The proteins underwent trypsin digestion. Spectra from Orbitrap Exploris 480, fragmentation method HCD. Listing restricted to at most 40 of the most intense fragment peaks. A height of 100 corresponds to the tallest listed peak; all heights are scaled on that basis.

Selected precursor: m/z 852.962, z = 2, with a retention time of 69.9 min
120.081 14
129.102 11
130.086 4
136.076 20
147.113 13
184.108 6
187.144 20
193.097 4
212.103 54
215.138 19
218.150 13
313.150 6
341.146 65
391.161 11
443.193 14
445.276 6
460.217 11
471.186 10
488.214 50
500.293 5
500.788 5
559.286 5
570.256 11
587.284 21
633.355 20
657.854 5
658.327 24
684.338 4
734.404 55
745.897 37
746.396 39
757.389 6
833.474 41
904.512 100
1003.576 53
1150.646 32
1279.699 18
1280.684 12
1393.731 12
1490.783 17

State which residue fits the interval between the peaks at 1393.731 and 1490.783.
Observed difference: 97.052. Matching residue: proline (P). Residue mass: 97.053.

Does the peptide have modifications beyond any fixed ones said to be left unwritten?
No, none to report.

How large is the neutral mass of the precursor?
Take the m/z, subtract 1.00728, multiply what remains by 2, and you get 1703.909 Da.

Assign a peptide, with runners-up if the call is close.
LTPNEFVAVTSTNIAK 0.99

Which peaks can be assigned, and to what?
imm(F) (120.08), y1-H2O (129.10), y1-NH3 (130.09), y1 (147.11), internal PN-CO (184.11), a2 (187.14), internal PN (212.10), b2 (215.14), y2 (218.15), internal TPN (313.15), internal PNE (341.15), internal NEF (391.16), y4 (445.28), internal PNEF (488.21), internal PNEFV (587.28), y6 (633.36), b6-H2O (684.34), y7 (734.40), y14²⁺ (745.90), y14²⁺ iso1 (746.40), y8 (833.47), y9 (904.51), y10 (1003.58), y11 (1150.65), y12 (1279.70), y13 (1393.73), y14 (1490.78)

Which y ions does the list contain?
y1, y2, y4, y6, y7, y8, y9, y10, y11, y12, y13 and y14.